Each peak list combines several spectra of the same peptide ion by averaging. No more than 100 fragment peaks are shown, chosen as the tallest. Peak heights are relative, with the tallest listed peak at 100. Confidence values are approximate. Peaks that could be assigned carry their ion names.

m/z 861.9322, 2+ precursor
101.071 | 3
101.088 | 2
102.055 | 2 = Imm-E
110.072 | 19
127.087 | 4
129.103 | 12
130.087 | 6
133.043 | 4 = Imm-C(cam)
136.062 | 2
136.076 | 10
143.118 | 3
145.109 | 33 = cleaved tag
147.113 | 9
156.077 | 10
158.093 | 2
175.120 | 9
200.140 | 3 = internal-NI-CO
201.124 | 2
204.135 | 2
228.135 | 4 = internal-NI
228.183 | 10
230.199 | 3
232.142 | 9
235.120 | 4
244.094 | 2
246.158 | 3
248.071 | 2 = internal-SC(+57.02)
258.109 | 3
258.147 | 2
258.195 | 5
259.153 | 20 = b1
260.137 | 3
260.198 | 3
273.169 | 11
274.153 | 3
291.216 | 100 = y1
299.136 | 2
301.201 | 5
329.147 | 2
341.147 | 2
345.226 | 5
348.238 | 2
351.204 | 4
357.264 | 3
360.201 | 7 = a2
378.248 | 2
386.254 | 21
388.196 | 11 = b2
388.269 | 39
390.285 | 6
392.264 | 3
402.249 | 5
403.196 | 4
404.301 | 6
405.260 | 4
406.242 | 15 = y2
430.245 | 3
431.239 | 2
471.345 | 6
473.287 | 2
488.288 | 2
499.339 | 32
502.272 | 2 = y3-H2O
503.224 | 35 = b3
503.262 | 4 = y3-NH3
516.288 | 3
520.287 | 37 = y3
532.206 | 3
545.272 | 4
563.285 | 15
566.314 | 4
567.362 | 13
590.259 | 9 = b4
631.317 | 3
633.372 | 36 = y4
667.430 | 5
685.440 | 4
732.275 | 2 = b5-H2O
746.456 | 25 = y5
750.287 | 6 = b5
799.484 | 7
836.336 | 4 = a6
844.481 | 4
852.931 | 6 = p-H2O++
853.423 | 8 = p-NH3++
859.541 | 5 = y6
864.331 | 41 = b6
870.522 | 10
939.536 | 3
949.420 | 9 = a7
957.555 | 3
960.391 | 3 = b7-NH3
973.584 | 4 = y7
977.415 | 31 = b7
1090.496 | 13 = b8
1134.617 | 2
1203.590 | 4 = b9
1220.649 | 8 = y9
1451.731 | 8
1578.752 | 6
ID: (+144.10)-NEDSC(+57.02)NIIINDK(+144.10) (0.99)
Mods: an iTRAQ 4-plex tag on the N-terminus, carbamidomethylation on C5 and an iTRAQ 4-plex tag on K12
Elemental formula: C65[13C]6H119N19[15N]2O26S
Bond coverage: 11 of 11
Residues the ladder does not order: none

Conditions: The sample derives from Plasmodium falciparum. Note that fragmentation was by HCD.